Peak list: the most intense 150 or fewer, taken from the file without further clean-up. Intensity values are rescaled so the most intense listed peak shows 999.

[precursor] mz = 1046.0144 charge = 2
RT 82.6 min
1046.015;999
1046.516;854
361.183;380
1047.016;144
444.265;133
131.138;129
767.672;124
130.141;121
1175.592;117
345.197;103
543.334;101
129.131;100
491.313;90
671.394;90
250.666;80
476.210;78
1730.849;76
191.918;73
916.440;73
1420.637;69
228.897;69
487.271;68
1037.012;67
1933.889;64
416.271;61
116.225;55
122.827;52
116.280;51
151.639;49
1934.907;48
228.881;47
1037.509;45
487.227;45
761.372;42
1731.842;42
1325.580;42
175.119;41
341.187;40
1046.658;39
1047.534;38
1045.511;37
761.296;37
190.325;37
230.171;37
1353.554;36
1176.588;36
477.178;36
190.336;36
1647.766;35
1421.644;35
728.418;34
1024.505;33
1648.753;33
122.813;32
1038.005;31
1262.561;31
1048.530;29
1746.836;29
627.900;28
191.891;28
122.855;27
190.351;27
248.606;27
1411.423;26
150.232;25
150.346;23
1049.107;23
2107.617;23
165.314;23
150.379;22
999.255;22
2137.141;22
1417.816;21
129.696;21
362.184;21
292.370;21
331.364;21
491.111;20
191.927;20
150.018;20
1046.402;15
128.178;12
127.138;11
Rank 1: (+229.16)-DVVQGTSMQPTLEN(+0.98)GER
Match probability: 99%
Precursor mass error: -0.5 ppm
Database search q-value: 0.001
Precursor neutral mass: 2090.014 Da
Peak annotations:
1046.015 → parent^2
1046.516 → parent^2 isotope
361.183 → y3
1047.016 → parent^2 2nd isotope
444.265 → b2
131.138 → reporter ion
130.141 → reporter ion
1175.592 → b9
345.197 → b1
543.334 → b3
129.131 → reporter ion
671.394 → b4
476.210 → y4
1730.849 → b14
916.440 → y8
1420.637 → y13
1037.012 → parent-18^2
416.271 → a2
1037.509 → parent-18^2 isotope
1731.842 → b14 isotope
175.119 → y1
230.171 → tag ion
1176.588 → b9 isotope
1647.766 → y15
1421.644 → y13 isotope
728.418 → b5
1038.005 → parent-18^2 2nd isotope
1262.561 → y11
1746.836 → y16
362.184 → y3 isotope
127.138 → reporter ion

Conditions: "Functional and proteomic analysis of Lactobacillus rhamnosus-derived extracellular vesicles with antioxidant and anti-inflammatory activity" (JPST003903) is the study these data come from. The sample analysed here came from Lacticaseibacillus rhamnosus. The study compares the proteomes of naturally secreted extracellular vesicles (EVs) and artificially generated cell-derived vesicles (CDVs) from a water kefir isolate of Lactobacillus rhamnosus. The vesicle types were also compared in antioxidant and anti-inflammatory cell assays. Six samples were TMT 6-plex labelled and pooled into one LC-MS/MS run. Conditions of this sample: strain: BS-Pro-8 (KCTC 15876BP); material: bacterial vesicles (extracellular vesicles and cell-derived vesicles, pooled); method: TMT 6-plex, nano-LC C18, Orbitrap Exploris 480; tmt channels: extracellular vesicles and cell-derived vesicles. The digest was prepared with trypsin. Fragmented by HCD.